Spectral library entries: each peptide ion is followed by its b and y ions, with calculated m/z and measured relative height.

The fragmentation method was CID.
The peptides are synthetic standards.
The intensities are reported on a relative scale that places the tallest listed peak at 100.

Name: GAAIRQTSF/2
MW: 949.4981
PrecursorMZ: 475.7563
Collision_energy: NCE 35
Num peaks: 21
129.066 1 b2
166.086 39 y1
200.103 22 b3
235.148 5 b5 2+
253.118 59 y2
299.177 1 b6 2+
313.187 17 b4
319.666 1 y5 2+
349.701 3 b7 2+
354.166 8 y3
376.208 14 y6 2+
447.246 3 y8 2+
469.288 3 b5
482.225 10 y4
597.347 20 b6
638.326 71 y5
698.394 84 b7
751.410 27 y6
785.426 100 b8
822.447 17 y7
893.484 1 y8

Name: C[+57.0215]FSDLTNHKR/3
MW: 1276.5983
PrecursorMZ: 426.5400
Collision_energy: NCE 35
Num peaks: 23
152.111 1 y2 2+
175.119 5 y1
220.640 2 y3 2+
277.662 3 y4 2+
303.214 3 y2
308.106 7 b2
328.185 7 y5 2+
384.727 29 y6 2+
395.138 4 b3
440.273 3 y3
442.241 10 y7 2+
485.757 100 y8 2+
488.203 1 b8 2+
510.165 8 b4
552.251 4 b9 2+
554.316 4 y4
559.291 14 y9 2+
623.249 1 b5
655.363 1 y5
724.297 2 b6
768.448 1 y6
838.340 1 b7
970.506 1 y8

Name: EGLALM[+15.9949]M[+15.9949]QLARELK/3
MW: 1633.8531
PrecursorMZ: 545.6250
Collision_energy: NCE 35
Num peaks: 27
187.071 1 b2
195.123 1 y3 2+
260.197 3 y2
273.174 1 y4 2+
300.155 2 b3
308.692 3 y5 2+
365.235 2 y6 2+
371.193 1 b4
389.239 1 y3
429.264 3 y7 2+
502.781 14 y8 2+
545.341 1 y4
576.299 92 y9 2+
616.378 1 y5
631.312 1 b6
632.841 100 y10 2+
668.360 40 y11 2+
688.339 4 b12 2+
724.902 6 y12 2+
729.462 1 y6
753.413 1 y13 2+
778.347 1 b7
857.520 1 y7
906.406 1 b8
1004.556 1 y8
1019.490 1 b9
1246.628 1 b11

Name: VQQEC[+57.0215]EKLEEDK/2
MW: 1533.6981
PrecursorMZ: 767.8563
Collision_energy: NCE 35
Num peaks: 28
228.134 19 b2
262.140 24 y2
356.193 11 b3
381.206 4 y6 2+
391.182 25 y3
485.235 10 b4
508.247 1 b8 2+
520.225 66 y4
525.742 6 y8 2+
572.769 3 b9 2+
590.264 5 y9 2+
633.309 47 y5
637.290 3 b10 2+
645.266 48 b5
654.293 80 y10 2+
694.804 6 b11 2+
718.322 27 y11 2+
761.404 29 y6
774.309 5 b6
890.447 18 y7
902.404 18 b7
1015.488 52 b8
1050.477 72 y8
1144.530 67 b9
1179.520 70 y9
1273.573 76 b10
1307.578 100 y10
1388.600 67 b11

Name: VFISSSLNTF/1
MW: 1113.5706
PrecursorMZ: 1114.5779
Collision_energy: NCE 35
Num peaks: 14
360.228 1 b3
381.177 3 y3
447.260 4 b4
494.261 2 y4
534.292 3 b5
581.293 7 y5
621.324 17 b6
668.325 25 y6
734.408 51 b7
755.357 74 y7
848.451 52 b8
868.441 52 y8
949.499 100 b9
1015.509 3 y9

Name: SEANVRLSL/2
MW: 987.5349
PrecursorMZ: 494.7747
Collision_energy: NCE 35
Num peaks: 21
217.082 46 b2
219.134 19 y2
288.119 14 b3
294.197 1 y5 2+
329.169 1 b6 2+
332.218 11 y3
351.219 1 y6 2+
385.711 4 b7 2+
386.737 8 y7 2+
402.162 13 b4
429.227 46 b8 2+
451.259 3 y8 2+
488.319 46 y4
501.230 5 b5
587.388 22 y5
657.331 19 b6
701.430 35 y6
770.416 27 b7
772.468 100 y7
857.448 20 b8
901.510 1 y8

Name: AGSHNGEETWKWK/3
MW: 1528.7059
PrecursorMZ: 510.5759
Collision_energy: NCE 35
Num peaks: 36
147.113 5 y1
167.100 4 y2 2+
177.082 1 b4 2+
216.098 5 b3
231.147 3 y3 2+
234.104 2 b5 2+
262.614 3 b6 2+
324.187 19 y4 2+
327.136 6 b7 2+
333.192 32 y2
353.157 13 b4
374.711 61 y5 2+
391.657 12 b8 2+
439.232 100 y6 2+
442.181 13 b9 2+
461.287 48 y3
467.200 20 b5
503.753 27 y7 2+
524.221 5 b6
532.264 18 y8 2+
589.285 41 y9 2+
599.268 12 b11 2+
647.366 55 y4
653.264 48 b7
657.815 57 y10 2+
692.307 29 b12 2+
701.331 82 y11 2+
729.842 16 y12 2+
748.414 31 y5
782.306 27 b8
877.457 10 y6
883.354 13 b9
1063.521 1 y8
1069.433 9 b10
1177.564 1 y9
1197.528 1 b11